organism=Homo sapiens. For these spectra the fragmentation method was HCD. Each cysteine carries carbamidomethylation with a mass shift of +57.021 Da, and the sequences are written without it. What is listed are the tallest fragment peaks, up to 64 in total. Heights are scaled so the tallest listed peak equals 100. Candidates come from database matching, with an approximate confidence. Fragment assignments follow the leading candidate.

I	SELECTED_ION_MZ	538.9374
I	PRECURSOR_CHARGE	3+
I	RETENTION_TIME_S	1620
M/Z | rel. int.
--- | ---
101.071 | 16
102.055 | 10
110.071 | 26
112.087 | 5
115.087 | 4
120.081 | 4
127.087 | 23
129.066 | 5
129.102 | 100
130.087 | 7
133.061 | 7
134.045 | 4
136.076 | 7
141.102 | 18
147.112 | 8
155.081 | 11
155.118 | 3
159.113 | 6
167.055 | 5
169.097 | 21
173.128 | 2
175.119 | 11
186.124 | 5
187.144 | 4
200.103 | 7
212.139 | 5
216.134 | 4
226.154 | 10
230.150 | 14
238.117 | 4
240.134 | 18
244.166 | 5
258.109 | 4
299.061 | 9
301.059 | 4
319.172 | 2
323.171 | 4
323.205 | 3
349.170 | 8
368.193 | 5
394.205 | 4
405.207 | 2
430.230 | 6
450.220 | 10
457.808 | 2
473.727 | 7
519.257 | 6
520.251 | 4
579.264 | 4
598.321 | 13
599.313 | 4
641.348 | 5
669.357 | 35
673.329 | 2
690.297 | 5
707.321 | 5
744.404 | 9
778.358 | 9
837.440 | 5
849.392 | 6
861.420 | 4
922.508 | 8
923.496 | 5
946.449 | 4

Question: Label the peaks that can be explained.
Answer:
  134.045 y1
  349.170 y3
  450.220 y4
  579.264 y5
  707.321 y6
  778.358 y7
  849.392 y8
  946.449 y9
  473.727 y9++
  230.150 b2
  430.230 b4
  598.321 b6
  669.357 b7
  837.440 b9
  690.297 y6-NH3
  212.139 b2-H2O
  240.134 internal APA
  368.193 internal PAAQ
  101.071 immonium Q
  102.055 immonium E

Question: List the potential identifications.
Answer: KTEAPAAPAAQETKSD
Confidence: firm
Could also be: none

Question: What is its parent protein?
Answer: Brain acid soluble protein 1 (BASP1, P80723), residues 150 to 165.

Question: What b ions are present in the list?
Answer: b2, b4, b6, b7 and b9.